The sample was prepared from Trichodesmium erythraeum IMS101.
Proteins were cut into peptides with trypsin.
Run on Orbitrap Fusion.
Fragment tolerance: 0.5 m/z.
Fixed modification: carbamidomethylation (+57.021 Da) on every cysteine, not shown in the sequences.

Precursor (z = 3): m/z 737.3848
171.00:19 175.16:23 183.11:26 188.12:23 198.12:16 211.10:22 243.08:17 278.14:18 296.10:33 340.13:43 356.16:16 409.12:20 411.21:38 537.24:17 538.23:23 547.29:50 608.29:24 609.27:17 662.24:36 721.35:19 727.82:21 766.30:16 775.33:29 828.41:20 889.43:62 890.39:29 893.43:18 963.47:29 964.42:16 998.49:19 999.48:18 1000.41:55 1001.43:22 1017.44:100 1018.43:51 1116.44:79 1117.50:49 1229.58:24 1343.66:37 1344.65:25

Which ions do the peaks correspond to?
y8 at 1017.44; y9 at 1116.44; y7 at 889.43; y8-NH3 at 1000.41; y4 at 547.29; y9 iso1 at 1117.50; y11 at 1343.66; y5 at 662.24; b3-NH3 at 296.10; y7 iso1 at 890.39; y6 at 775.33; b9-H2O at 963.47; y11 iso1 at 1344.65; b6-H2O at 608.29; y10 at 1229.58; b5-NH3 at 538.23; a2 at 188.12; y1 at 175.16; y8-NH3 iso1 at 1001.43; y12-NH3^2+ or y12-H2O^2+ at 727.82; y14^2+ at 828.41; b4-NH3 at 409.12; b7-H2O at 721.35; y17^2+ at 998.49; y15^2+ at 893.43; b5^2+ at 278.14; b5-H2O at 537.24; b9-H2O iso1 at 964.42; b2-H2O at 198.12

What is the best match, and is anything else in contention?
QSPLEALQNLVQNLDEKDR
Confidence: confident

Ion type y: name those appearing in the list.
y1, y4, y5, y6, y7, y8, y9, y10, y11, y14, y15 and y17.

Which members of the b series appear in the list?
b5.

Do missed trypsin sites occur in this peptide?
1 left uncut: after K17.